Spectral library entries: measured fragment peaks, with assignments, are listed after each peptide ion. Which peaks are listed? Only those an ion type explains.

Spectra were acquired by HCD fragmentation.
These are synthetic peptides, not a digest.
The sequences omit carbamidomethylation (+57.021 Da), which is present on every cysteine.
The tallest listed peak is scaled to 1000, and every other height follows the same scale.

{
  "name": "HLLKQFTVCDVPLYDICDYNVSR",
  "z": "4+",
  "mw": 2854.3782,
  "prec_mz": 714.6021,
  "mz_values": [110.0714, 120.0810, 133.0431, 136.0759, 175.1190, 183.1492, 201.1235, 211.1440, 223.1544, 251.1501, 262.1508, 276.0649, 279.0970, 346.2220, 361.2197, 364.2350, 374.2061, 375.1318, 392.1821, 457.1948, 475.2630, 489.2346, 513.7382, 612.8154, 621.8187, 638.3265, 648.3438, 662.3483, 671.3527, 719.8771, 753.3528, 776.4223, 857.9565, 896.3567, 913.3837, 967.5782, 1026.4677, 1141.4957, 1242.6337, 1304.5581, 1341.6984],
  "intensity_values": [60, 59, 131, 477, 89, 161, 109, 173, 51, 153, 136, 117, 133, 35, 80, 47, 53, 78, 36, 131, 190, 704, 53, 96, 392, 409, 31, 124, 396, 103, 550, 185, 36, 50, 1000, 57, 160, 159, 44, 63, 252],
  "assignment": ["imm(H)", "imm(F)", "imm(C(cam))", "imm(Y)", "y1", "PL-CO internal", "TV internal", "PL internal", "a2", "b2", "y2", "CD internal", "YD internal", "b3-H2O", "y3", "b3", "PLY internal", "VCD internal", "LYD internal", "y7++", "y4", "PLYD internal", "y8++", "b10-H2O++", "b10++", "y5", "b16+++", "b11-H2O++", "b11++", "b12++", "y6", "b13++", "b14++", "y7-NH3", "y7", "b8", "y8", "y9", "b10", "y10", "b11"]
}
Estimated confidence: almost certain

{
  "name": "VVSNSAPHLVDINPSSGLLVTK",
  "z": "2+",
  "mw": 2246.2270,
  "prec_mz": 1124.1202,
  "mz_values": [230.1510, 248.1599, 347.2289, 460.3155, 540.2781, 558.2911, 562.3024, 630.4202, 792.4053, 796.9538, 828.9279, 845.4790, 845.9805, 880.9946, 894.4798, 901.5353, 905.4850, 924.5150, 951.0203, 951.5182, 981.5391, 982.0411, 992.0486, 1000.5548, 1004.5507, 1015.5818, 1025.0526, 1051.0806, 1115.1289, 1115.6201, 1119.5812, 1128.6647, 1232.6689, 1243.6880, 1342.7706, 1346.7032, 1455.8561, 1530.8085, 1689.9531],
  "intensity_values": [86, 346, 304, 210, 110, 175, 80, 174, 272, 133, 275, 838, 985, 157, 150, 458, 495, 173, 191, 351, 123, 177, 106, 171, 540, 366, 402, 120, 534, 1000, 206, 390, 282, 411, 303, 497, 137, 78, 661],
  "assignment": ["y2-H2O", "y2", "y3", "y4", "b6-H2O", "b6", "PHLVD internal", "y6", "b8", "y15++", "b17-H2O++", "y16++", "y16++ M+1", "y17++", "b18++", "y9", "b9", "y18++", "b19++", "b19++ M+1", "y19++", "y19++ M+1", "b20-NH3++", "b20++", "b10", "y10", "y20++", "b21++", "p-H2O++", "p-NH3++", "b11", "y11", "b12", "y12", "y13", "b13", "y14", "b15", "y16"]
}
Estimated confidence: almost certain